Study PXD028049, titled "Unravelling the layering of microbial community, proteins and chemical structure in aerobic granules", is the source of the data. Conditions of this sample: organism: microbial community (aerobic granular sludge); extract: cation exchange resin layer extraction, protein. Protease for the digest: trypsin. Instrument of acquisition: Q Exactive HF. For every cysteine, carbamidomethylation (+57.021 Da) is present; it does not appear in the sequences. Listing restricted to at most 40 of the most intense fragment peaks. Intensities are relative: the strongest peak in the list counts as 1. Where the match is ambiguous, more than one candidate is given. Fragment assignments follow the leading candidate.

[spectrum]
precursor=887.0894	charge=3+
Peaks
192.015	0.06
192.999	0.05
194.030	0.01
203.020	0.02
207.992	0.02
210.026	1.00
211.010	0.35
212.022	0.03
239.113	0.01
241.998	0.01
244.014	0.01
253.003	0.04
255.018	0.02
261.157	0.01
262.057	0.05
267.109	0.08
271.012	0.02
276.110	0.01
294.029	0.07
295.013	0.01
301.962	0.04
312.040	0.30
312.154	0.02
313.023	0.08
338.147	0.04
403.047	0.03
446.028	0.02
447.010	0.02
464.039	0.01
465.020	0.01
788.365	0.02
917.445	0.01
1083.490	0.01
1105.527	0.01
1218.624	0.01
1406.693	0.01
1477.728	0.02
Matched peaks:
y2 261.16
y8 917.45
y10 1105.53
y11 1218.62
y13 1406.69
y14 1477.73
b2 267.11
b3 338.15
b10 1083.49
a2 239.11
Best match: [+27.9949]-THAPVDFDTAVASTITSHDAGYINK
Confidence in the match: very low, 30%
Alternatives: T[+27.9949]HAPVDFDTAVASTITSHDAGYINK [very low, 5%]
Too few site-determining ions to place the modification firmly.
Neutral mass: 2658.246 Da